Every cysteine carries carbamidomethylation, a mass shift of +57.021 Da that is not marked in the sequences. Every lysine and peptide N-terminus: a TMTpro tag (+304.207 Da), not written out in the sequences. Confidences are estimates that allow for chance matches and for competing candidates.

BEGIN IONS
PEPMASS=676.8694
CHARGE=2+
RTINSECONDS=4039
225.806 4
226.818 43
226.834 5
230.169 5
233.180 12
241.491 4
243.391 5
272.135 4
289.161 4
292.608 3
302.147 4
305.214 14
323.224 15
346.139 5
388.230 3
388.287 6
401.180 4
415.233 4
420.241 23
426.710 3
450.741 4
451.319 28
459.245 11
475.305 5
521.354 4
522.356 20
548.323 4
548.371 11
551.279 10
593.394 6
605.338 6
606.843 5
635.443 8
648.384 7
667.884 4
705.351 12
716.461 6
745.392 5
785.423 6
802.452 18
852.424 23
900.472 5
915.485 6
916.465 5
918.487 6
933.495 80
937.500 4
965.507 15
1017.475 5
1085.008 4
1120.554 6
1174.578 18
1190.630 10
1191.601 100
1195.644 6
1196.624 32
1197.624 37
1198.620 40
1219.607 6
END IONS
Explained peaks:
289.161	y2
388.230	y3
648.384	y5
802.452	y7
933.495	y8
420.241	b1
551.279	b2
705.351	b4
852.424	b5
965.507	b6
272.135	y2-NH3
785.423	y7-NH3
916.465	y8-NH3
302.147	PGF internal
415.233	PGFI internal
305.214	tag ion
Peptide candidates:
#1 DMPGFIVNR (confidence 99%)
Formula: C54[13C]7H98N14[15N]2O16S | Calculated mass: 1351.7243 Da | Error: -0.0 ppm | Share of listed intensity explained: 31% | Bond coverage: 6 of 8 | Precursor neutral mass: 1351.724 Da | Residues whose order the peaks leave open: P3-G4, N8-R9

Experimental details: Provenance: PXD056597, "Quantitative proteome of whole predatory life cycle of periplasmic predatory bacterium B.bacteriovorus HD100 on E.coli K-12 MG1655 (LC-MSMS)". Source species: Bdellovibrio bacteriovorus HD100. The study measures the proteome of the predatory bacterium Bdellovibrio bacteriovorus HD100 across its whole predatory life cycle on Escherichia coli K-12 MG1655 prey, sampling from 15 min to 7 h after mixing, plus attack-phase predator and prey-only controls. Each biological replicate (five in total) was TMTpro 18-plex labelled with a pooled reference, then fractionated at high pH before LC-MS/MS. Sample details: strain: HD100 and K-12 MG1655; material: cell pellet; genotype: wild type; medium: Ca/HEPES buffer. Proteins were cut into peptides with trypsin. Acquired on Orbitrap Fusion Lumos.